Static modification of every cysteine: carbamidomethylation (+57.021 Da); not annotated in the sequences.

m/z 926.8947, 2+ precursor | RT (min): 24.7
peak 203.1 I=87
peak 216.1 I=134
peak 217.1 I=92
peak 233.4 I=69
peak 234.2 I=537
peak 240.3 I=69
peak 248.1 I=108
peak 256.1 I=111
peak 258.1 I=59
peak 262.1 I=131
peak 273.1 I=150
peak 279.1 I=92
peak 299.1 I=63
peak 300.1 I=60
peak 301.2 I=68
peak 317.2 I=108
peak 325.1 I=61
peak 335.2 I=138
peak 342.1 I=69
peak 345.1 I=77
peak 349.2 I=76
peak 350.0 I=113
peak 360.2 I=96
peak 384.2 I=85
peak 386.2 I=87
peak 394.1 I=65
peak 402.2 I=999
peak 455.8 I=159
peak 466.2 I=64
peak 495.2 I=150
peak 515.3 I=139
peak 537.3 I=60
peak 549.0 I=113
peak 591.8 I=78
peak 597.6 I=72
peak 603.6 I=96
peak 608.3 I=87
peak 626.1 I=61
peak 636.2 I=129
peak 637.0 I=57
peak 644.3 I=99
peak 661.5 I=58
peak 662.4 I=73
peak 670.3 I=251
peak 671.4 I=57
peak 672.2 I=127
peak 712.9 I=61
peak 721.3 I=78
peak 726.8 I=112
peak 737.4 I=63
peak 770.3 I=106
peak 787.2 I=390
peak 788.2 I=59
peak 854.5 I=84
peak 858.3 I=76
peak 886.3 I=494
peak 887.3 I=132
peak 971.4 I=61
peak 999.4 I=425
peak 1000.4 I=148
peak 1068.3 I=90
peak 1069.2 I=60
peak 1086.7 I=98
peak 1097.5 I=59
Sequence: YDAANHDVISNASCTTN
Assignment confidence: 99%
Alternatives: n/a
Monoisotopic mass: 1851.7694 Da; From protein: Glyceraldehyde-3-phosphate dehydrogenase 1 (gapA, P09124); Residues: 139-155; Taxon: Bacillus subtilis; Observed mass: 1851.775 Da; Peptide ends: one end was not made by the enzyme; Residues whose order the peaks leave open: Y1-D2, A4-H6, S10-S13, C14-T15, T16-N17
Ions assigned:
216.1,y2-H2O
234.2,y2
279.1,b2
350.0,b3
495.2,y4
636.2,b12(2+) or y6-NH3
644.3,a6
672.2,b6
770.3,b7-NH3
787.2,b7
788.2,b7+i
858.3,a8
886.3,b8
887.3,b8+i
971.4,a9
999.4,b9
1000.4,b9+i

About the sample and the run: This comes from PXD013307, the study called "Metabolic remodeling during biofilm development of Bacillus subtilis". Organism: Bacillus subtilis subsp. subtilis NCIB 3610 = ATCC 6051 = DSM 10. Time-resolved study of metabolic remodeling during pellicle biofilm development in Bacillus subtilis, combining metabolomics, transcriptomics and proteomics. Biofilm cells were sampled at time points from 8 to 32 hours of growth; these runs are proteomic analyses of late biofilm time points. Sample conditions: strain: NCIB 3610; material: pellicle biofilm cells; time: 32 h. Digest: trypsin. Fragmented by HCD. Fragment m/z values are accurate only to about 0.5.